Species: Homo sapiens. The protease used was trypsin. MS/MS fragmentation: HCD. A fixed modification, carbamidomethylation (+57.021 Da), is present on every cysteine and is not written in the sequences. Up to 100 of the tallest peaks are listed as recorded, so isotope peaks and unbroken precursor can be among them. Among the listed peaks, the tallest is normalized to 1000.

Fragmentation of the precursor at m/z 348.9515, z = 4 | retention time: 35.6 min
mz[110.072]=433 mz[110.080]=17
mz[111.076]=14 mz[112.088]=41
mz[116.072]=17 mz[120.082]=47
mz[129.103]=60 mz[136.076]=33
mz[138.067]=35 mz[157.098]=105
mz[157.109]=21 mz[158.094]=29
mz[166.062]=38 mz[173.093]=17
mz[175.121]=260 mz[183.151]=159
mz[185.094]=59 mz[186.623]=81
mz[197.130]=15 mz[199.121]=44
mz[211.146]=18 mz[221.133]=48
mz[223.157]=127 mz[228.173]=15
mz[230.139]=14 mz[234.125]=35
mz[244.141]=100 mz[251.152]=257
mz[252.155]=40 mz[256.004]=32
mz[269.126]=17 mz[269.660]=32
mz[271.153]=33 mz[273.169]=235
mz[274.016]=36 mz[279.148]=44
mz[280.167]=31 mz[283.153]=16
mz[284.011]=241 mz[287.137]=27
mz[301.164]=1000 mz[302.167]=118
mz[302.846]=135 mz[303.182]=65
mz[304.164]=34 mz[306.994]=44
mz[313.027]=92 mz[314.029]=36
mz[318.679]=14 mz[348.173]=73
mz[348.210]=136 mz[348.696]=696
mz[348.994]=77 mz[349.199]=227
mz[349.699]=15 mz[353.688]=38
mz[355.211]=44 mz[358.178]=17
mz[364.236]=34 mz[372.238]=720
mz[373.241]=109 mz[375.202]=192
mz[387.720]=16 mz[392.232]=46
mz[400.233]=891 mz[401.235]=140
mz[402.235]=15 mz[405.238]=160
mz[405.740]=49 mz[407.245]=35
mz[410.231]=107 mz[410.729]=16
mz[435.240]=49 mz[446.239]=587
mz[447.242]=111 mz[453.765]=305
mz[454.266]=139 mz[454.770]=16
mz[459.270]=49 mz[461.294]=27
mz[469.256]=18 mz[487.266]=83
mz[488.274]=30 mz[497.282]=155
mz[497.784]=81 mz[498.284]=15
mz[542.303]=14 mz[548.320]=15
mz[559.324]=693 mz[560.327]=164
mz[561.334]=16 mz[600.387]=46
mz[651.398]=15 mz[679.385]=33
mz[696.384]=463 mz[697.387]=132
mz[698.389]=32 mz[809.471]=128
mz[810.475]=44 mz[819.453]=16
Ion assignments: 110.072 is imm. H, 111.076 is imm. H isotope, 112.088 is imm. R-NH3, 129.103 is int. GV-CO, 157.098 is int. GV, 157.109 is y1-H2O, 158.094 is y1-NH3, 175.121 is y1, 183.151 is int. PL-CO, 185.094 is int. SP, 211.146 is int. PL, 223.157 is int. LH-CO, 244.141 is b2, 251.152 is int. LH, 252.155 is int. LH isotope, 273.169 is a3, 280.167 is y5++, 283.153 is b3-H2O, 287.137 is y2-NH3, 301.164 is b3, 302.167 is b3 isotope, 302.846 is y8+++, 303.182 is y8+++ isotope, 304.164 is y2, 358.178 is y3-NH3, 364.236 is int. LHL, 372.238 is a4, 373.241 is a4 isotope, 375.202 is y3, 400.233 is b4, 401.235 is b4 isotope, 402.235 is b4 2nd isotope, 405.238 is y7++, 405.740 is y7++ isotope, 435.240 is int. SPLH, 446.239 is y4, 447.242 is y4 isotope, 453.765 is y8++, 454.266 is y8++ isotope, 454.770 is y8++ 2nd isotope, 459.270 is a5, 461.294 is int. PLHL, 469.256 is b5-H2O, 487.266 is b5, 488.274 is b5 isotope, 497.282 is y9++, 497.784 is y9++ isotope, 498.284 is y9++ 2nd isotope, 542.303 is y5-NH3, 559.324 is y5, 560.327 is y5 isotope, 561.334 is y5 2nd isotope, 696.384 is y6, 697.387 is y6 isotope, 698.389 is y6 2nd isotope, 809.471 is y7, 810.475 is y7 isotope
Sequences that fit:
1) RSGVSPLHLAAER	0.99
Intensity explained: 77%
Bonds covered: 11 of 12
Neutral mass: 1391.777 Da
Residues whose order the peaks leave open: R1-S2